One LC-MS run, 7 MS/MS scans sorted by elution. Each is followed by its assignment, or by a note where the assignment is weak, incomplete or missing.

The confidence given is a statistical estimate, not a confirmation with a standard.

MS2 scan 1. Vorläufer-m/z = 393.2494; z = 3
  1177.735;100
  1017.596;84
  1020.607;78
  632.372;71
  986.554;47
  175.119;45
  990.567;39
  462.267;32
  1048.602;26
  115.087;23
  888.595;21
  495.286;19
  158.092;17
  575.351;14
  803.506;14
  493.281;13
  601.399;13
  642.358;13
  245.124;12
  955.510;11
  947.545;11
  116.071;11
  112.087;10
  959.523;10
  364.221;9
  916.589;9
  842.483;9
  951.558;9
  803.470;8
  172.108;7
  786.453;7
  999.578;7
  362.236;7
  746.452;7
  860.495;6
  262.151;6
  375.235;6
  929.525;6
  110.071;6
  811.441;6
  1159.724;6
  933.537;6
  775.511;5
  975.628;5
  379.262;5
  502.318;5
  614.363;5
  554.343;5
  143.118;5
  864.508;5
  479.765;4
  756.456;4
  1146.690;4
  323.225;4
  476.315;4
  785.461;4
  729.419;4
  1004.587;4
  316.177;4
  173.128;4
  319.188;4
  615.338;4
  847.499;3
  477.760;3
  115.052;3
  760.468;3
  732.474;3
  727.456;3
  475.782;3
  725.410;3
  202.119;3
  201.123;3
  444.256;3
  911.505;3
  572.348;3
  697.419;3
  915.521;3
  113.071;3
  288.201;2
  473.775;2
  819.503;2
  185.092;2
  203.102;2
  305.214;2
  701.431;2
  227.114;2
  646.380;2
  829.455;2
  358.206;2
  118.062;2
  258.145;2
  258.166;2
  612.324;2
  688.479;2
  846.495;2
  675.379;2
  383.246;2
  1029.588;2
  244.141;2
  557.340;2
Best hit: (tmtpro)-GR(me2)GLSLSR
Estimated confidence: 90%
Assigned peaks: 112.087 -> Imm-R-NH3; 158.092 -> y1-NH3; 175.119 -> y1; 244.141 -> y2-H2O; 245.124 -> y2-NH3; 258.145 -> int. GLS; 262.151 -> y2; 305.214 -> intact tag; 358.206 -> y3-NH3; 362.236 -> b1; 375.235 -> y3; 444.256 -> y4-H2O; 462.267 -> y4; 502.318 -> b7++; 557.340 -> y5-H2O; 575.351 -> y5; 614.363 -> y6-H2O; 632.372 -> y6; 775.511 -> a5; 803.506 -> b5; 888.595 -> a6; 916.589 -> b6; 1177.735 -> parent

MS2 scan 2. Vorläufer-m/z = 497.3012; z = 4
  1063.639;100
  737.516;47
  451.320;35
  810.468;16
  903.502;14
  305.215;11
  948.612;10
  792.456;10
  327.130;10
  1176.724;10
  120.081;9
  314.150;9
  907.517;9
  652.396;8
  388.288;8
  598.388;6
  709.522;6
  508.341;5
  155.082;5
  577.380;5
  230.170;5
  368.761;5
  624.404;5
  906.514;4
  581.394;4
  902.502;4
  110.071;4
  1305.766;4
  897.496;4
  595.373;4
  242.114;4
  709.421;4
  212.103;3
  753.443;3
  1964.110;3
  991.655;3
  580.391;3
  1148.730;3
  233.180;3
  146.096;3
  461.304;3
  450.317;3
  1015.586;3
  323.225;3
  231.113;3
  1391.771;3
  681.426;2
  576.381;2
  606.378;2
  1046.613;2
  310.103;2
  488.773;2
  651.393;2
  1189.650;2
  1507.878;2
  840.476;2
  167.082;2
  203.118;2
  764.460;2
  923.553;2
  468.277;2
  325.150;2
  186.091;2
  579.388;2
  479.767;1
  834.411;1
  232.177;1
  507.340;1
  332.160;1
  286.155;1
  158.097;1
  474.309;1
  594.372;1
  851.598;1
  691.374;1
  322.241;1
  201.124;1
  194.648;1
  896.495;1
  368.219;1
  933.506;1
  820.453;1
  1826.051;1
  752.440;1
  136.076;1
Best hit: (tmtpro)-K(tmtpro)PNDIET(-h2o)FK(tmtpro)
Estimated confidence: 85%
Also possible: something else, probability 15%
Assigned peaks: 120.081 -> Imm-F; 203.118 -> int. T(-h2o)F-CO; 212.103 -> int. PN; 231.113 -> int. T(-h2o)F; 305.215 -> intact tag; 327.130 -> int. PND; 451.320 -> y1; 598.388 -> y2; 681.426 -> y3; 709.522 -> a1; 737.516 -> b1; 792.456 -> y4-H2O; 810.468 -> y4; 923.553 -> y5; 948.612 -> b3; 1046.613 -> b4-NH3; 1063.639 -> b4; 1148.730 -> a5; 1176.724 -> b5; 1305.766 -> b6

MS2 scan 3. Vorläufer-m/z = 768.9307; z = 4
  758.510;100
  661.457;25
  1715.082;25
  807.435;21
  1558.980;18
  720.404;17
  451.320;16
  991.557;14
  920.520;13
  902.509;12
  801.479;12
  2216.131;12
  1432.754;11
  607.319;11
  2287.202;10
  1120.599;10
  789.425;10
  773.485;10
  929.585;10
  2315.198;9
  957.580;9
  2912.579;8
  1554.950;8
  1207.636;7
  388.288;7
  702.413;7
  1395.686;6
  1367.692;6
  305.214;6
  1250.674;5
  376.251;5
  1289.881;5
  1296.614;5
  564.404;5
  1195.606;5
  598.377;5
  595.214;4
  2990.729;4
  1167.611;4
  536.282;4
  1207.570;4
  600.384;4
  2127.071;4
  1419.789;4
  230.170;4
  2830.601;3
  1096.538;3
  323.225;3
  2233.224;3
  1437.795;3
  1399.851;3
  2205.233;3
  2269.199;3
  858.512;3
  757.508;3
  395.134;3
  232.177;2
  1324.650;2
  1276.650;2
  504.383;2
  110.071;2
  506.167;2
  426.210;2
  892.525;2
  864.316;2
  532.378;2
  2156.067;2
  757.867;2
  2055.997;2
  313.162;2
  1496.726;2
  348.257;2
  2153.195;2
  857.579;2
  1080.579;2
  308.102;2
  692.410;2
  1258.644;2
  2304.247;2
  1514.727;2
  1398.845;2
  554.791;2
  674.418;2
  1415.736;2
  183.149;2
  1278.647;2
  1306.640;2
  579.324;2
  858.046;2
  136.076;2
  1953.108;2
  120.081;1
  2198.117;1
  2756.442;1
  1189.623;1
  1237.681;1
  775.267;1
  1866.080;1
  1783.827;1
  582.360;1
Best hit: (tmtpro)-AC(cam)ALSIAESC(triox)RPGDK(tmtpro)VPPIK(tmtpro)
Estimated confidence: 90%
Assigned peaks: 305.214 -> intact tag; 308.102 -> int. C(triox)R; 348.257 -> a1; 376.251 -> b1; 395.134 -> int. SC(triox)R; 426.210 -> int. RPGD; 451.320 -> y1; 504.383 -> int. K(tmtpro)V-CO; 532.378 -> int. K(tmtpro)V; 536.282 -> b2; 564.404 -> y2; 579.324 -> a3; 607.319 -> b3; 661.457 -> y3; 692.410 -> a4; 702.413 -> int. PGDK(tmtpro); 720.404 -> b4; 757.867 -> b11++; 758.510 -> y4; 789.425 -> b5-H2O; 801.479 -> int. PGDK(tmtpro)V; 807.435 -> b5; 857.579 -> y5; 858.046 -> y10++; 892.525 -> a6; 902.509 -> b6-H2O; 920.520 -> b6; 991.557 -> b7; 1120.599 -> b8; 1189.623 -> b9-H2O; 1207.636 -> b9; 1289.881 -> y6; 1496.726 -> b11-H2O; 1514.727 -> b11; 1558.980 -> y9; 1715.082 -> y10; 1783.827 -> b14; 1866.080 -> y11; 1953.108 -> y12; 2153.195 -> y14; 2198.117 -> b15-H2O; 2216.131 -> b15; 2287.202 -> a16; 2315.198 -> b16

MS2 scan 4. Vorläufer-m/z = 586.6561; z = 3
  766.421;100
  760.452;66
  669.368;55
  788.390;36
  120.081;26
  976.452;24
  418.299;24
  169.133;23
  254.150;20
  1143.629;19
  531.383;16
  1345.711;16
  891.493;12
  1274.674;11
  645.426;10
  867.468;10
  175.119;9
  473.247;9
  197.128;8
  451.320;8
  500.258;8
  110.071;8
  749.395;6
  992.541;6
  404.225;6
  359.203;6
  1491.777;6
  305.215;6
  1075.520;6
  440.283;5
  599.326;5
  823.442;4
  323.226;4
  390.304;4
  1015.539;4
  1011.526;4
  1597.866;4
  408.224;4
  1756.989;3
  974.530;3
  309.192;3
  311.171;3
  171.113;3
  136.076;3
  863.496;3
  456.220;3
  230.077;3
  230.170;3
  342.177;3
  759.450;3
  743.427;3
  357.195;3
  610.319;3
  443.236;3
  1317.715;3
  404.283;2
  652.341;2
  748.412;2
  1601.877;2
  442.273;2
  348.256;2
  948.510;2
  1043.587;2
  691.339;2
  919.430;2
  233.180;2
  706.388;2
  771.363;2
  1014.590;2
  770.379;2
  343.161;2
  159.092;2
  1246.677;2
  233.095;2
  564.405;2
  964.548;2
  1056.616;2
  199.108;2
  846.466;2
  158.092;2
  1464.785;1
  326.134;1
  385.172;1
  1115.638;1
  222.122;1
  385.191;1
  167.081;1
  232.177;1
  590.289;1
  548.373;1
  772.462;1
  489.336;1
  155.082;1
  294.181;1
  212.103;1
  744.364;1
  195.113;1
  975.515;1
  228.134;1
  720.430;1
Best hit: (tmtpro)-LLNDMTPPVNPSR
Estimated confidence: 99%
Assigned peaks: 158.092 -> y1-NH3; 169.133 -> int. PV-CO; 171.113 -> int. TP-CO; 175.119 -> y1; 195.113 -> int. PP; 197.128 -> int. PV; 199.108 -> int. TP; 212.103 -> int. NP; 228.134 -> int. LN; 230.077 -> int. ND; 233.095 -> int. MT; 294.181 -> int. PPV; 305.215 -> intact tag; 311.171 -> int. PVN; 342.177 -> y3-NH3; 343.161 -> int. LND; 359.203 -> y3; 390.304 -> a1; 408.224 -> int. PPVN; 418.299 -> b1; 456.220 -> y4-NH3; 473.247 -> y4; 531.383 -> b2; 645.426 -> b3; 652.341 -> y6-NH3; 669.368 -> y6; 743.427 -> b4-NH3; 748.412 -> y7-H2O; 749.395 -> y7-NH3; 760.452 -> b4; 766.421 -> y7; 863.496 -> a5; 867.468 -> y8; 891.493 -> b5; 964.548 -> a6; 974.530 -> b6-H2O; 975.515 -> b6-NH3; 992.541 -> b6

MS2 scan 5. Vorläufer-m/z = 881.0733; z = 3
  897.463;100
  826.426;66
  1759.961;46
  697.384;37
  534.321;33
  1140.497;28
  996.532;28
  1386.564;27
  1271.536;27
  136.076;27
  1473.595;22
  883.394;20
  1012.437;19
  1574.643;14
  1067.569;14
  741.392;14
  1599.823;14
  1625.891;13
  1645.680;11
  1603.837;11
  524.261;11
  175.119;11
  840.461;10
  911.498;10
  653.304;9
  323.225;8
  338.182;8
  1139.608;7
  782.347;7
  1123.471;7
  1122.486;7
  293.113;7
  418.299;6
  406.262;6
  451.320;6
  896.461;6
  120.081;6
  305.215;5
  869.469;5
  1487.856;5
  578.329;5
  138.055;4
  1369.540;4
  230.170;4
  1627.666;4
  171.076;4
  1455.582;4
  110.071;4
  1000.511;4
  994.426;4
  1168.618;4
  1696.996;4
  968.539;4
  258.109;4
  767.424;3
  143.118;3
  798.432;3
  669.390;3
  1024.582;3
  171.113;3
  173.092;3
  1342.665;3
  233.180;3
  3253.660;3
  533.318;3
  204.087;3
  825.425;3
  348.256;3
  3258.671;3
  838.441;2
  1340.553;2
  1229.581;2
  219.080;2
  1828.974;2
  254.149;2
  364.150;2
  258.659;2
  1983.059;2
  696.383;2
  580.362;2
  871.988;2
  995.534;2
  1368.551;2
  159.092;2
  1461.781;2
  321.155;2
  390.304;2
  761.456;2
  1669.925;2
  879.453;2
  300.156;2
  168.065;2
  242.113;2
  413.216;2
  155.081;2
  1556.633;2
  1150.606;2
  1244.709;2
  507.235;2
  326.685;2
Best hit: (tmtpro)-TQYEAVATSN(deam)MQETEEWYR
Estimated confidence: 99%
Assigned peaks: 136.076 -> Imm-Y; 143.118 -> int. AV-CO; 155.081 -> int. AT-H2O; 159.092 -> Imm-W; 171.113 -> int. AV; 173.092 -> int. AT; 175.119 -> y1; 258.109 -> int. QE; 293.113 -> int. YE; 300.156 -> int. EAV; 305.215 -> intact tag; 321.155 -> y2-NH3; 338.182 -> y2; 364.150 -> int. YEA; 406.262 -> b1; 507.235 -> y3-NH3; 524.261 -> y3; 534.321 -> b2; 653.304 -> y4; 669.390 -> a3; 697.384 -> b3; 782.347 -> y5; 798.432 -> a4; 826.426 -> b4; 869.469 -> a5; 879.453 -> b5-H2O; 883.394 -> y6; 897.463 -> b5; 968.539 -> a6; 994.426 -> y7-H2O; 996.532 -> b6; 1012.437 -> y7; 1067.569 -> b7; 1122.486 -> y8-H2O; 1123.471 -> y8-NH3; 1140.497 -> y8; 1150.606 -> b8-H2O; 1168.618 -> b8; 1271.536 -> y9; 1368.551 -> y10-H2O; 1369.540 -> y10-NH3; 1386.564 -> y10; 1455.582 -> y11-H2O; 1473.595 -> y11; 1556.633 -> y12-H2O; 1574.643 -> y12; 1627.666 -> y13-H2O; 1645.680 -> y13

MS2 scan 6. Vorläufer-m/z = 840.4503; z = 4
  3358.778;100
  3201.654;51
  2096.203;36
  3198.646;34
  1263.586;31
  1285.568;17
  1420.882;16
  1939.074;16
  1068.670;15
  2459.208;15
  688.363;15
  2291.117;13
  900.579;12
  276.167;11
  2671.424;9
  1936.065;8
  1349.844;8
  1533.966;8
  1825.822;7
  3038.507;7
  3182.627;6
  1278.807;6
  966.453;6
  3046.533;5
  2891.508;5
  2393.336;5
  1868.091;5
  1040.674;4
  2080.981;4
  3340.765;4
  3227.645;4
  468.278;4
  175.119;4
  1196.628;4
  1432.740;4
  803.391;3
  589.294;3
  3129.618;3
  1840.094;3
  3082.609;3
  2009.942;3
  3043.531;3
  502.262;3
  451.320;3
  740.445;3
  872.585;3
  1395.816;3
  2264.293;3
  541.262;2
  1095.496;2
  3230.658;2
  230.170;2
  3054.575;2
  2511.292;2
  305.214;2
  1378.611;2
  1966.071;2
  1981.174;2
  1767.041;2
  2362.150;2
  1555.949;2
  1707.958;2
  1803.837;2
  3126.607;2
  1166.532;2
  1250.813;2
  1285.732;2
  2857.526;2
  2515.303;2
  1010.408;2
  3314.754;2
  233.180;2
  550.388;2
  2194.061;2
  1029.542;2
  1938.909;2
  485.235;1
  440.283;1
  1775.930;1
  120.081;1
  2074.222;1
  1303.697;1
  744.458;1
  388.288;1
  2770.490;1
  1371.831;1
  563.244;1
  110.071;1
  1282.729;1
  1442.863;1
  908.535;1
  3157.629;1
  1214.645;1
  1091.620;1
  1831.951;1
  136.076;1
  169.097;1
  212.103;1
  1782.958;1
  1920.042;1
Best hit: unknown

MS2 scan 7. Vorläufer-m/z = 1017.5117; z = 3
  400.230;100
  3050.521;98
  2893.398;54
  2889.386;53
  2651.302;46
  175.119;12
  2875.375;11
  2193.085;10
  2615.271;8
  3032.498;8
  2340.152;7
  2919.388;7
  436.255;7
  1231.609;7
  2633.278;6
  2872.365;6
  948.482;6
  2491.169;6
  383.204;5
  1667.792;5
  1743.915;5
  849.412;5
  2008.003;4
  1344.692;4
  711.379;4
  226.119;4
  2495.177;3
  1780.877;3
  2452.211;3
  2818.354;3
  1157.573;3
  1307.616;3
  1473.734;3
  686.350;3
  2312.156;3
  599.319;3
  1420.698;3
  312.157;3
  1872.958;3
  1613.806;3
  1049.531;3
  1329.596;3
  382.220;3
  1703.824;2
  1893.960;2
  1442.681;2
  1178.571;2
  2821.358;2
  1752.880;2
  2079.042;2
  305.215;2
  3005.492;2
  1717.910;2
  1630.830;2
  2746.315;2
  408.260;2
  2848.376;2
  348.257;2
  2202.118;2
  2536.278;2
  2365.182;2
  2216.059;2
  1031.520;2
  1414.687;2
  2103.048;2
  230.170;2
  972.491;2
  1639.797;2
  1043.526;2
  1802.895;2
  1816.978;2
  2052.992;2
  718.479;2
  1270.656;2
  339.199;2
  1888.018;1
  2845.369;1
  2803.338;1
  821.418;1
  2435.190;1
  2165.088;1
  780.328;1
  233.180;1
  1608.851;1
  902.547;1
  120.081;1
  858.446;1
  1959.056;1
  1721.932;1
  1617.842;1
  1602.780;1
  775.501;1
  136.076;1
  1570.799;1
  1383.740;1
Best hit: (tmtpro)-MYSYVTEELPQLINANFPVDPQR, carrying a sodium ion in place of a proton (+21.982 Da) at an undetermined site
Estimated confidence: 90%
Assigned peaks: 120.081 -> Imm-F; 136.076 -> Imm-Y; 175.119 -> y1; 226.119 -> int. PQ; 305.215 -> intact tag; 312.157 -> int. PVD; 382.220 -> y3-H2O; 383.204 -> y3-NH3; 400.230 -> y3; 408.260 -> a1; 436.255 -> b1; 599.319 -> b2; 686.350 -> b3; 711.379 -> y6; 821.418 -> a4; 849.412 -> b4; 858.446 -> y7; 948.482 -> b5; 972.491 -> y8; 1031.520 -> b6-H2O; 1043.526 -> y9; 1049.531 -> b6; 1157.573 -> y10; 1178.571 -> b7; 1270.656 -> y11; 1329.596 -> b8; 1383.740 -> y12; 1414.687 -> a9; 1442.681 -> b9; 1608.851 -> y14; 1639.797 -> a11; 1667.792 -> b11; 1721.932 -> y15; 1752.880 -> a12; 1780.877 -> b12; 1872.958 -> y16; 1893.960 -> b13; 2008.003 -> b14; 2079.042 -> b15; 2103.048 -> y18; 2165.088 -> a16; 2193.085 -> b16; 2202.118 -> y19; 2312.156 -> a17; 2340.152 -> b17; 2365.182 -> y20; 2435.190 -> y21-NH3; 2452.211 -> y21; 2536.278 -> b19; 2615.271 -> y22; 2633.278 -> b20-H2O; 2651.302 -> b20; 3050.521 -> parent

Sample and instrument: Organism: Rattus norvegicus. Conditions of this sample: material: hippocampus; time: aged (70 weeks old at start); tmt mix: ethanol gavage and water gavage rats; fraction: 8. Proteins were digested with trypsin. The instrument in this experiment was Q Exactive HF.